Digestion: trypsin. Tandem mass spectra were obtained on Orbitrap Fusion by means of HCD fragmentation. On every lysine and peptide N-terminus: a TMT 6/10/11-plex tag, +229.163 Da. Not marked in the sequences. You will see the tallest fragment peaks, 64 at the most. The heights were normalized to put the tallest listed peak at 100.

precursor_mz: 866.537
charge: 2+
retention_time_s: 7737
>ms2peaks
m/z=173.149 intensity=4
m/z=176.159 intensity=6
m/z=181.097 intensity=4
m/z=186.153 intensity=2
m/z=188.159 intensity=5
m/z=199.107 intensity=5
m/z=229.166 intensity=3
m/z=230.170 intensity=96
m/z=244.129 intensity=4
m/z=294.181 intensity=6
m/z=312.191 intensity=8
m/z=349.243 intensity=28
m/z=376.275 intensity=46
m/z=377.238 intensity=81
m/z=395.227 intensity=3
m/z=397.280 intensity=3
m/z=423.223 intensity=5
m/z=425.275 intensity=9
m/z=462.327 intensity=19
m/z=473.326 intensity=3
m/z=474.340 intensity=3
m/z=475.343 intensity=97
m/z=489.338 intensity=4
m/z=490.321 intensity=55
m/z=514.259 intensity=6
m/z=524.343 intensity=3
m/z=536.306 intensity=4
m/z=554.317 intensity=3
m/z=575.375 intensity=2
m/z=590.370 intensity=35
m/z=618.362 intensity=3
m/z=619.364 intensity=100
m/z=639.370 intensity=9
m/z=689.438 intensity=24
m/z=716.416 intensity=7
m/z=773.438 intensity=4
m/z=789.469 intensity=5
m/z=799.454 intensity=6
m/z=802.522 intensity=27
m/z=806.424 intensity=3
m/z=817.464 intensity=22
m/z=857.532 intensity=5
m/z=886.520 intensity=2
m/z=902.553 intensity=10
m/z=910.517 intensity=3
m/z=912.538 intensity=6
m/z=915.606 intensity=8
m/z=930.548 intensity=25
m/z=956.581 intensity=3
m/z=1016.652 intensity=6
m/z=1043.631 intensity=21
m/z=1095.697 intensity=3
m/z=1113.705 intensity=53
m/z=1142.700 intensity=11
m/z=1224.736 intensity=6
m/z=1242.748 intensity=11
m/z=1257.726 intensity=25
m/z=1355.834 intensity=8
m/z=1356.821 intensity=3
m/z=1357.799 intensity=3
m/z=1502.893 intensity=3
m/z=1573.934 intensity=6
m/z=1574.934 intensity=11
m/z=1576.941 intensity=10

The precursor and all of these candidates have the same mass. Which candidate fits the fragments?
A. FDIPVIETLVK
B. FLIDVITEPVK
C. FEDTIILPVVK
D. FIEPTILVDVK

Candidate D.

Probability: 99%
Labelled peaks: b3 at 619.364 | y2 at 475.343 | intact tag at 230.170 | b1 at 377.238 | b2 at 490.321 | y8 at 1113.705 | y1 at 376.275 | y3 at 590.370 | a1 at 349.243 | y5 at 802.522 | b6 at 930.548 | b9 at 1257.726 | y4 at 689.438 | b5 at 817.464 | b7 at 1043.631 | a2 at 462.327 | y9 at 1242.748 | b8 at 1142.700 | a6 at 902.553 | internal PTIL at 425.275 | internal PTILVD at 639.370 | internal PTI at 312.191 | y10 at 1355.834 | y6 at 915.606 | b4 at 716.416 | b5-H2O at 799.454 | internal PTI-H2O at 294.181 | y7 at 1016.652 | b6-H2O at 912.538 | y9-H2O at 1224.736 | a5 at 789.469 | internal PT at 199.107 | prec-H2O(2+) at 857.532 | internal PT-H2O at 181.097 | y8-H2O at 1095.697 | internal PTILV at 524.343